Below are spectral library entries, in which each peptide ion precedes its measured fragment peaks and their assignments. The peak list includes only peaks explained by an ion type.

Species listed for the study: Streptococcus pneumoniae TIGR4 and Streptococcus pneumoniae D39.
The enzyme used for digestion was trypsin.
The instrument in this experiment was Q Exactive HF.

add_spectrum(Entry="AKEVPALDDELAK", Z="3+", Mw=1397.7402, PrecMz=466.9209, msms={
    129.102: (930, "y(1)-H2O"),
    147.113: (880, "y(1)"),
    200.138: (299, "b(2)"),
    201.123: (145, "y(2)-NH3"),
    218.152: (676, "y(2)"),
    263.156: (148, "b(5) 2+"),
    329.183: (252, "b(3)"),
    331.233: (336, "y(3)"),
    360.102: (568, "internal DDE"),
    397.208: (205, "internal EVPA"),
    428.251: (669, "b(4)"),
    442.271: (148, "y(4)-H2O"),
    460.270: (220, "y(4)"),
    525.304: (162, "b(5)"),
    568.346: (178, "a(6)"),
    575.302: (418, "y(5)"),
    596.339: (628, "b(6)"),
    690.331: (999, "y(6)"),
    803.415: (304, "y(7)")
})
ID confidence: confident, 99%